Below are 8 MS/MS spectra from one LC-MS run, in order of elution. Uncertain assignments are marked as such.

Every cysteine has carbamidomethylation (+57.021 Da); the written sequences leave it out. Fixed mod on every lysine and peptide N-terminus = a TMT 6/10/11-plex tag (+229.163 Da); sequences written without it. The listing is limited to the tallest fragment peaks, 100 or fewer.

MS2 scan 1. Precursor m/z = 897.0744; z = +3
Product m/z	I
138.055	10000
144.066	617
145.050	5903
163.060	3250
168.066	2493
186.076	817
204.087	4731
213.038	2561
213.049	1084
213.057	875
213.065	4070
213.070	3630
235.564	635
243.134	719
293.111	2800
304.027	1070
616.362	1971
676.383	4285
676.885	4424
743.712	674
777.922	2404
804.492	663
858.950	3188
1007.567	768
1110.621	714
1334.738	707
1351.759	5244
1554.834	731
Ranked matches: unknown

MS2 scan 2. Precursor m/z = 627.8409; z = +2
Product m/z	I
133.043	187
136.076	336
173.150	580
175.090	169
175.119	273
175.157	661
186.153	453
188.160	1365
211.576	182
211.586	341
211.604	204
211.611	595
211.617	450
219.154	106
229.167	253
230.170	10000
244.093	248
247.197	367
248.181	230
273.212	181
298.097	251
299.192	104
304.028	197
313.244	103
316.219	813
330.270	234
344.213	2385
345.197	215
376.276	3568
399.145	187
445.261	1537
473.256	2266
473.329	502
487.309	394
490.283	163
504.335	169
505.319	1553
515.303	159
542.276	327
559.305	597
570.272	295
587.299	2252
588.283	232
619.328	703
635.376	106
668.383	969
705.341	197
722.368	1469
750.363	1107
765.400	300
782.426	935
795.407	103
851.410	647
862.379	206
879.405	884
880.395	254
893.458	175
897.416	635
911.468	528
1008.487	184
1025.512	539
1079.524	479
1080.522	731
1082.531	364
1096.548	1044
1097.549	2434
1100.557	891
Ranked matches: not identified

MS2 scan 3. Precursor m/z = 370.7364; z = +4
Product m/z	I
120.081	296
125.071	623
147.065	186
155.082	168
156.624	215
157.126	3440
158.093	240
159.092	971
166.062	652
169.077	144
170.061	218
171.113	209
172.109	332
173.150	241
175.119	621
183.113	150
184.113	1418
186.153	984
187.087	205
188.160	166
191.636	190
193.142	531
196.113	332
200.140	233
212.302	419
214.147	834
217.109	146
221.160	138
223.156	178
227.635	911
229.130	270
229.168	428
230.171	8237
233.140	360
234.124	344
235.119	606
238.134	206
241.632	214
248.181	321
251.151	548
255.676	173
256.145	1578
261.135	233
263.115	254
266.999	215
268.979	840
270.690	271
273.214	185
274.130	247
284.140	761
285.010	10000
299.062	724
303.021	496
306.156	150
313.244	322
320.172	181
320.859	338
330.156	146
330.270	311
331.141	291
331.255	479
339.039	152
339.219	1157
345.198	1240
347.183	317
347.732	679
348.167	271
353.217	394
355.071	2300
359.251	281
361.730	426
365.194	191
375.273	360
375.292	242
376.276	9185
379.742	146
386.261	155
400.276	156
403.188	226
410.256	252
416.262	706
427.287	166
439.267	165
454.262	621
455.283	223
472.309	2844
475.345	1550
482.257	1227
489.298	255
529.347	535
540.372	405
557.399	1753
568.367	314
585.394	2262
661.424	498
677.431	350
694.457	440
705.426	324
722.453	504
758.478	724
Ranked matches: unknown

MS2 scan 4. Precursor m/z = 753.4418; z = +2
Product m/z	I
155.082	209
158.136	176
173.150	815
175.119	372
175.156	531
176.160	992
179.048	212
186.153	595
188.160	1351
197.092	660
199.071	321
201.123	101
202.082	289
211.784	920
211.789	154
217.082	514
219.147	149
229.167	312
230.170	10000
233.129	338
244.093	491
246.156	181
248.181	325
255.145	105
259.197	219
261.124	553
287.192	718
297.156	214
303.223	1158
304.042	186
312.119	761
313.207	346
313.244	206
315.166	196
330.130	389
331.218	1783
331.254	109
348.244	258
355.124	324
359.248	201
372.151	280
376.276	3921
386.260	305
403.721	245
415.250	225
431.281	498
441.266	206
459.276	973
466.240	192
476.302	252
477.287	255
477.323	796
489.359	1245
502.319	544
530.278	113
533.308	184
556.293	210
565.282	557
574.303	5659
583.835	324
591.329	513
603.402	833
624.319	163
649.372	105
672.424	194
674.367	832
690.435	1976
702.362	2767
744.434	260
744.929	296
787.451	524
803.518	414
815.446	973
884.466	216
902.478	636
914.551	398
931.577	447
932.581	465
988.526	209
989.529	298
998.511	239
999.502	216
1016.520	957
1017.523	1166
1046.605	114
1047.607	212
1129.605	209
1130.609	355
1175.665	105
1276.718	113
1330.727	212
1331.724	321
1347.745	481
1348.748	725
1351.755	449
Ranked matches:
* TQDQISNIK isolated at M+1, probability 90%
Labelled peaks: {"201.123": "IS internal", "202.082": "SN internal", "230.170": "tag ion", "244.093": "QD internal", "297.156": "ISN-H2O internal", "303.223": "a(1)", "315.166": "ISN internal", "331.218": "b(1)", "359.248": "y(1)-NH3", "372.151": "QDQ internal", "376.276": "y(1)", "431.281": "a(2)", "441.266": "b(2)-H2O", "459.276": "b(2)", "489.359": "y(2)", "556.293": "b(3)-H2O", "574.303": "b(3)", "603.402": "y(3)", "672.424": "y(4)-H2O", "674.367": "a(4)", "690.435": "y(4)", "702.362": "b(4)", "744.434": "prec-NH3++", "744.929": "prec-NH3++ isotope", "787.451": "a(5)", "803.518": "y(5)", "815.446": "b(5)", "884.466": "b(6)-H2O", "902.478": "b(6)", "914.551": "y(6)-NH3", "931.577": "y(6)", "932.581": "y(6) isotope", "988.526": "a(7)", "989.529": "a(7) isotope", "998.511": "b(7)-H2O", "999.502": "b(7)-NH3", "1016.520": "b(7)", "1017.523": "b(7) isotope", "1046.605": "y(7)", "1047.607": "y(7) isotope", "1129.605": "b(8)", "1130.609": "b(8) isotope"}

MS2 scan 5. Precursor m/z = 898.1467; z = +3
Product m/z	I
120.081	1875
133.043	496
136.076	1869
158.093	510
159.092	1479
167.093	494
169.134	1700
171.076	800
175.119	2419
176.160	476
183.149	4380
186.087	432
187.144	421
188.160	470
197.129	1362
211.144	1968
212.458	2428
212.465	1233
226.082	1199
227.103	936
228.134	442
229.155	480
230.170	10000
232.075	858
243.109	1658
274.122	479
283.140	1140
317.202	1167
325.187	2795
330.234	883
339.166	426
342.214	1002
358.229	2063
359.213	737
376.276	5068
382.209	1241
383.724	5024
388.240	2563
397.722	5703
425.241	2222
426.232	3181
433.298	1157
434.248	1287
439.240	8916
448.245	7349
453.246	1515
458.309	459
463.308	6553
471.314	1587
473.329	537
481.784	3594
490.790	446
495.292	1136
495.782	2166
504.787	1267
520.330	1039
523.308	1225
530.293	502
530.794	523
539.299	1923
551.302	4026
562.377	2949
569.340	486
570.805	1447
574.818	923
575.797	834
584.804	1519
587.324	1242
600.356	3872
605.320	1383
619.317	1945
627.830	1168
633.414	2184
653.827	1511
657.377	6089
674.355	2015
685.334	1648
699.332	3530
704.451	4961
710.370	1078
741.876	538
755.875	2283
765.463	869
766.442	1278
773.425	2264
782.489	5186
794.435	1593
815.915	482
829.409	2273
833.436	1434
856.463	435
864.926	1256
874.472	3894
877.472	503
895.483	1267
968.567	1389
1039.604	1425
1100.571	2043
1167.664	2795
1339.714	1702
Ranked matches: unknown

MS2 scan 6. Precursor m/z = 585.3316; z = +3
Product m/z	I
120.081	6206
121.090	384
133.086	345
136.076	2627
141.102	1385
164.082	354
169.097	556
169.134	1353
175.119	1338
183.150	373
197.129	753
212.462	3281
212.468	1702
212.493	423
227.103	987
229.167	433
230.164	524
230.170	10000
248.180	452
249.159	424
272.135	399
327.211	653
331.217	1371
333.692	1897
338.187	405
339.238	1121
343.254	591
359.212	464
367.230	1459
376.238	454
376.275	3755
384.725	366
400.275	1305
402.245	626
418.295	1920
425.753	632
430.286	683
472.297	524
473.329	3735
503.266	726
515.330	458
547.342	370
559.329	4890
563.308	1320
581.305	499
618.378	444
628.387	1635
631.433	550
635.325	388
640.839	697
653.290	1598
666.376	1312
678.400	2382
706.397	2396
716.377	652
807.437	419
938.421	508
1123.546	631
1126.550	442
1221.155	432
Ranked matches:
* TVEFLQEYIINR, probability 90%
Protein: A-kinase anchor protein 8 (Akap8, Q9DBR0)
Labelled peaks: {"120.081": "imm F", "136.076": "imm Y", "175.119": "y(1)", "230.170": "tag ion", "272.135": "y(2)-NH3", "331.217": "b(1)", "402.245": "y(3)", "430.286": "b(2)", "515.330": "y(4)", "559.329": "b(3)", "678.400": "y(5)", "706.397": "b(4)", "807.437": "y(6)"}

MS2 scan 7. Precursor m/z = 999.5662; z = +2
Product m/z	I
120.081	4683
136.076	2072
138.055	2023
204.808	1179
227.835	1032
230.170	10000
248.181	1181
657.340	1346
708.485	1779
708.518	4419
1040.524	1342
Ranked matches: unknown

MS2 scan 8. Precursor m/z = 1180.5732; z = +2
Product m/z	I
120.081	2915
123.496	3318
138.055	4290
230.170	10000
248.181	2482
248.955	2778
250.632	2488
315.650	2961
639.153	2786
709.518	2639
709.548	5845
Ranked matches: no confident match

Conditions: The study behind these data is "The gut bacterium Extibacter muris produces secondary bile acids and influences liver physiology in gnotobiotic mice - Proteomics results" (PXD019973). The origin of the sample is Mus musculus. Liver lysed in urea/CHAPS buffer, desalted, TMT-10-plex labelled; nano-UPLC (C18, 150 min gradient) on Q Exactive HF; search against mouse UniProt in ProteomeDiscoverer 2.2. Sample conditions: material: liver. Proteolysis was carried out with trypsin. Instrument for these spectra: Q Exactive HF.